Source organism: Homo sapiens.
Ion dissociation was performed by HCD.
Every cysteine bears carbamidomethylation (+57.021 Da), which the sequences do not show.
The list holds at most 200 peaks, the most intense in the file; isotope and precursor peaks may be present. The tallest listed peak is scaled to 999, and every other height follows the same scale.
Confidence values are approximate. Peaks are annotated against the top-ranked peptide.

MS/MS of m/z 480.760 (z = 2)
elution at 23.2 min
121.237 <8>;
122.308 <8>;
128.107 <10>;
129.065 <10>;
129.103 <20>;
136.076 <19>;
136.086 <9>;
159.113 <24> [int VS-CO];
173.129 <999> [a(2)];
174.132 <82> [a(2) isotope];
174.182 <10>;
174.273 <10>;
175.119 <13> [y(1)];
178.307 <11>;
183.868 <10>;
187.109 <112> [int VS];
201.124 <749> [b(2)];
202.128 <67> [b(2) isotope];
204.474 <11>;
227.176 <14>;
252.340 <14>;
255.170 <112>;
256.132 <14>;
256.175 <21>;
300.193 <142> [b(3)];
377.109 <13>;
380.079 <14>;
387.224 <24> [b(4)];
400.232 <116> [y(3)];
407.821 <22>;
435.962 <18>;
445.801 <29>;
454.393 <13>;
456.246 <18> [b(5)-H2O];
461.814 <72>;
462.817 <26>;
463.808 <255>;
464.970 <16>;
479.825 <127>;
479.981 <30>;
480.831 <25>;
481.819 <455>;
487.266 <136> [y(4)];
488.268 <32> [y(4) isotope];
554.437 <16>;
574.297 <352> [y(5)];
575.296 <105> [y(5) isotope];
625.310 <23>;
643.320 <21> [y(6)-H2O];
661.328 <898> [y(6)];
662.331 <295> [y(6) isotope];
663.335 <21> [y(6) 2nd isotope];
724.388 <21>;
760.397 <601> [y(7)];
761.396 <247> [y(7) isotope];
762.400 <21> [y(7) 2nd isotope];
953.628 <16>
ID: SLVSSSPQR
Assignment confidence: secure
Modifications: none
Calculated monoisotopic mass: 959.5036 Da
Backbone bonds with an ion: 6 of 8
Organism: Homo sapiens